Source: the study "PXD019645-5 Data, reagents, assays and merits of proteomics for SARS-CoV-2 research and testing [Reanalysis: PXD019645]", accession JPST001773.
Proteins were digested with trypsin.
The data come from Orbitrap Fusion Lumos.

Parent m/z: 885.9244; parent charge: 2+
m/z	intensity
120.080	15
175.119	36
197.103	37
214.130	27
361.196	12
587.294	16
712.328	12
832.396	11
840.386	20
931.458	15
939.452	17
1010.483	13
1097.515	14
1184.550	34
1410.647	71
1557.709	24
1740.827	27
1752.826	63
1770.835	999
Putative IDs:
1. GRFPESSAVQSSSFER [almost certain, 99%]
Chemical formula: C75H115N23O27
Calculated monoisotopic mass: 1769.8333 Da
Explained intensity: 94%
Backbone bonds with an ion: 9 of 15
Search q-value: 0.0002
Peaks accounted for: 120.080 [Imm-F]; 175.119 [y1]; 197.103 [b2-NH3]; 214.130 [b2]; 361.196 [b3]; 587.294 [b5]; 712.328 [y6]; 832.396 [b8]; 840.386 [y7]; 931.458 [b9]; 939.452 [y8]; 1010.483 [y9]; 1097.515 [y10]; 1184.550 [y11]; 1410.647 [y13]; 1557.709 [y14]; 1770.835 [parent]